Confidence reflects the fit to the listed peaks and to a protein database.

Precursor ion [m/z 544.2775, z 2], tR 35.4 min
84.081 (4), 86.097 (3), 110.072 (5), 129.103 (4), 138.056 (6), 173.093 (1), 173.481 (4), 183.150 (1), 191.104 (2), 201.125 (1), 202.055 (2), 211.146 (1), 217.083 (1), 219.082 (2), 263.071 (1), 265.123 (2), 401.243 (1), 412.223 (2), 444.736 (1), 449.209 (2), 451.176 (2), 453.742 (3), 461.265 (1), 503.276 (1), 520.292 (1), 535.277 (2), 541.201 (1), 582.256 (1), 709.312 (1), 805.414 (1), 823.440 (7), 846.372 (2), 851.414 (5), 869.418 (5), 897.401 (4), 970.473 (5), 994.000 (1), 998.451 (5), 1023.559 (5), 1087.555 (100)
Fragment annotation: 265.123 [y2+ +M[Oxidation]V], 709.312 [y6+], 846.372 [y7+ +H], 823.440 [b7+], 412.223 [b7++], 970.473 [b8+ +M[Oxidation]], 201.125 [y2-CH4SO+], 535.277 [prec-H2O++], 1087.555 [prec+], 84.081 [imm K-NH3], 86.097 [imm L/I], 110.072 [imm H]
Best hit: KLHSELDM[Oxidation]V, high
Modifications: oxidation on M8
Theoretical neutral mass: 1086.5379 Da
Precursor error: +2.3 ppm
From protein: TOM1-like protein 1 (TOM1L1, O75674)

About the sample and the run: Sample organism: Homo sapiens. Experimental condition: run type: fraction series; strain: SK-N-MC expressing HLA-A*02:01; material: cells; health: Ewing sarcoma; treatment: untreated; extract: HLA class I peptides (bb7.2 immunoprecipitation); fraction: 9. The experiment did not involve protease digestion of the sample. Note that the instrument was Orbitrap Fusion.